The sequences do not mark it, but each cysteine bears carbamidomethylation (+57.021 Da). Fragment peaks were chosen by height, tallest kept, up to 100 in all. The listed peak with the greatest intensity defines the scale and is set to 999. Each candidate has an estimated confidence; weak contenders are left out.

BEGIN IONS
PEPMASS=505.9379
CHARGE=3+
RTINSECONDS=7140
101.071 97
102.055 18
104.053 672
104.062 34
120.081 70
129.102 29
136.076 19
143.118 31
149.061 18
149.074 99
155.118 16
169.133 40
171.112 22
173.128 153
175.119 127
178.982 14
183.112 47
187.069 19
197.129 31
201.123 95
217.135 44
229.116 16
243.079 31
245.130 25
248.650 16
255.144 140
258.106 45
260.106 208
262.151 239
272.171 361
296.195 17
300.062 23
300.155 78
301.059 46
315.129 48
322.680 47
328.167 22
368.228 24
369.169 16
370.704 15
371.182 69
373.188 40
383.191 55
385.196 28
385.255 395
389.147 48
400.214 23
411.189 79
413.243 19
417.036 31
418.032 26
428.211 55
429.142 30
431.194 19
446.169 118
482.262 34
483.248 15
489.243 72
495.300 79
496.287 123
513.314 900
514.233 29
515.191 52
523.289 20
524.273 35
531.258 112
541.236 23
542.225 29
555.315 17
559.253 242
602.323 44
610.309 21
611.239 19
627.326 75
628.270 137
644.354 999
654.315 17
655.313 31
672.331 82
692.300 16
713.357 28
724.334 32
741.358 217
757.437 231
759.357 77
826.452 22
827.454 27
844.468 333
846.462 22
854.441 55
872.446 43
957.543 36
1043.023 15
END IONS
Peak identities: y1 +R 175.12, y2 +P 272.17, y3 +L 385.26, y4 +Q 513.31, y5 +M 644.35, y5++ 322.68, y6 +L 757.44, y7 +S 844.47, y8 +L 957.54, b2 +MQ 260.11, b3 +E 389.15, b4 +G 446.17, b5 +I 559.25, b6 +L 672.33, b8 +SL 872.45, y2-NH3 255.14, y3-NH3 368.23, y4-H2O 495.30, y4-NH3 496.29, y4-NH3++ 248.65, y5-NH3 627.33, y6-NH3++ 370.70, y7-H2O 826.45, b2-NH3 243.08, b4-NH3 429.14, b5-H2O 541.24, b5-NH3 542.23, b6-NH3 655.31, b7-H2O 741.36, b8-H2O 854.44, a5 531.26, int. GI-CO 143.12, int. GI 171.11, int. LS-CO 173.13, int. LS-H2O 183.11, int. EG 187.07, int. LS 201.12, int. LM-CO 217.14, int. LM 245.13, int. QE 258.11, int. EGI 300.16, int. QEG 315.13, int. LMQ 373.19, int. QEGI 428.21, imm. Q 101.07, imm. E 102.06, imm. M 104.05
Call: MQEGILSLMQLPR (very high, 99%)
Theoretical neutral mass: 1514.7949 Da
Matched intensity: 79%
Bonds covered: 11 of 12
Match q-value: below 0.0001
Observed mass: 1514.792 Da
Residues the ladder does not order: M1-Q2

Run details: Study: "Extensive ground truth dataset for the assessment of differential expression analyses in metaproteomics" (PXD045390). The proteins underwent trypsin digestion. MS2 spectra: HCD, acquired on Orbitrap Exploris 480.